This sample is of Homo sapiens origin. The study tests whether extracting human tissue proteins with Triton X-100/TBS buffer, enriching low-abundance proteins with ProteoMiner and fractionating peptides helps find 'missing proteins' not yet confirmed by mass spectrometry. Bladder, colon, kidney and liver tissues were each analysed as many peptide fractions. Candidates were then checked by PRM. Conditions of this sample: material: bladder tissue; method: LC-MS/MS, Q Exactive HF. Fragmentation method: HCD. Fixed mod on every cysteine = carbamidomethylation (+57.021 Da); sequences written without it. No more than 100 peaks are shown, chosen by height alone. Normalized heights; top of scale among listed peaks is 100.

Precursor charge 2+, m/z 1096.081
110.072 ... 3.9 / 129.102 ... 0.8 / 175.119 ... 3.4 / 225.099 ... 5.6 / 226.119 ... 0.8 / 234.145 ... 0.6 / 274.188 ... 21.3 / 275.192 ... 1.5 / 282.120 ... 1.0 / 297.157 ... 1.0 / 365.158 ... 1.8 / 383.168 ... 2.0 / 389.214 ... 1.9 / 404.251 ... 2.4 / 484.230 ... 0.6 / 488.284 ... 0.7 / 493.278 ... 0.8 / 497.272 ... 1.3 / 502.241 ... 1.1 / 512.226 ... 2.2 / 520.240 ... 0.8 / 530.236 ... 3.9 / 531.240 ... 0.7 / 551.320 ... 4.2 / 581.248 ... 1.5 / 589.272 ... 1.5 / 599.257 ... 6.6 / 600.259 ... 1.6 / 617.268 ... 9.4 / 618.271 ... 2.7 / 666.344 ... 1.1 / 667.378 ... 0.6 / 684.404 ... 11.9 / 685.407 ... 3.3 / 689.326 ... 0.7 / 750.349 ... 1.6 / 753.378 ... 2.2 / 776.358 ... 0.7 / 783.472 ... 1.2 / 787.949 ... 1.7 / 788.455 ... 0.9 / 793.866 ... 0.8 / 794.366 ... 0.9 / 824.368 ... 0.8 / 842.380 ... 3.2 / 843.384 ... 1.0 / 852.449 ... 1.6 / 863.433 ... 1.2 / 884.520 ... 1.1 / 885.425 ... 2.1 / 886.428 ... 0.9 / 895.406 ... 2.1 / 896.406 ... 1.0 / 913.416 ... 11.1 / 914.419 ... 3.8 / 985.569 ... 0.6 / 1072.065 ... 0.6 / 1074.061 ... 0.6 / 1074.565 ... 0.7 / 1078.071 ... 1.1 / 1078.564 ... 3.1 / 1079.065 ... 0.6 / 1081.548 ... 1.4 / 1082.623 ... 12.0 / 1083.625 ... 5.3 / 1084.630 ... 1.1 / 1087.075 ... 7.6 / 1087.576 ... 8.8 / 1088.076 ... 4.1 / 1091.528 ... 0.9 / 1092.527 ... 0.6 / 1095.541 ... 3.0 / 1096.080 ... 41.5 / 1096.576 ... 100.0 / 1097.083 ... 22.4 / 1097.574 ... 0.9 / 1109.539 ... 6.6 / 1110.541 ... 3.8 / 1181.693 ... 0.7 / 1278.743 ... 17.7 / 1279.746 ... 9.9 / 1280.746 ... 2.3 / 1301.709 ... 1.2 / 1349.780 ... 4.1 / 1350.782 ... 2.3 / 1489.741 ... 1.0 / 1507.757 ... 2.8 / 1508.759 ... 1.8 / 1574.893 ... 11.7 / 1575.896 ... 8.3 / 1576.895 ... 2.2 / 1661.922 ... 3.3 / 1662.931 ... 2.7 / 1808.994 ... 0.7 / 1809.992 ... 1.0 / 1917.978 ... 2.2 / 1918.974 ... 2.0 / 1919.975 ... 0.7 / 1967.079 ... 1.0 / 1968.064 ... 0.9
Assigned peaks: 1096.576 precursor++ iso1, 1096.080 precursor++, 1097.083 precursor++ iso2, 274.188 y2, 1278.743 y12, 1082.623 y10, 684.404 y6, 1574.893 y15, 913.416 b9, 1279.746 y12 iso1, 617.268 b6, 1087.576 precursor-H2O++ iso1, 1575.896 y15 iso1, 1087.075 precursor-H2O++, 599.257 b6-H2O, 1109.539 b11, 225.099 b2, 1083.625 y10 iso1, 1349.780 y13, 1088.076 precursor-H2O++ iso2, 530.236 b5, 110.072 immonium H, 914.419 b9 iso1, 1110.541 b11 iso1, 175.119 y1, 685.407 y6 iso1, 1661.922 y16, 842.380 b8, 1507.757 b15, 1662.931 y16 iso1, 618.271 b6 iso1, 1350.782 y13 iso1, 1280.746 y12 iso2, 512.226 b5-H2O, 1917.978 b19, 1576.895 y15 iso2, 885.425 a9, 895.406 b9-H2O, 1918.974 b19 iso1, 383.168 b4, 389.214 y3, 1508.759 b15 iso1, 365.158 b4-H2O, 787.949 y15++, 600.259 b6-H2O iso1, 852.449 b17++, 589.272 a6, 275.192 y2 iso1, 1081.548 a11, 783.472 y7, 884.520 y8, 1084.630 y10 iso2, 502.241 a5, 297.157 internal PQA, 1809.992 y17 iso1, 1489.741 b15-H2O, 896.406 b9-H2O iso1, 843.384 b8 iso1, 1967.079 y19, 282.120 b3, 886.428 a9 iso1, 788.455 y15++ iso1, 1091.528 b11-H2O, 824.368 b8-H2O, 493.278 internal PQAPV, 226.119 internal PQ, 531.240 b5 iso1, 1808.994 y17, 1919.975 b19 iso2, 488.284 y4, 1181.693 y11, 985.569 y9, 667.378 y6-NH3, 1092.527 b11-H2O iso1
Sequence: HSGTFSPQAPVPTTVPVVDVR
Match confidence: 0.99
Runners-up: none close
Share of listed intensity explained: 92%
Source protein: Serine/threonine-protein kinase N2 (PKN2, Q16513)
Location: 530-550
Protein's organism: Homo sapiens
Measured neutral mass: 2190.147 Da
Order not fixed by the main ion series: H1-S2, P7-Q8, P16-V17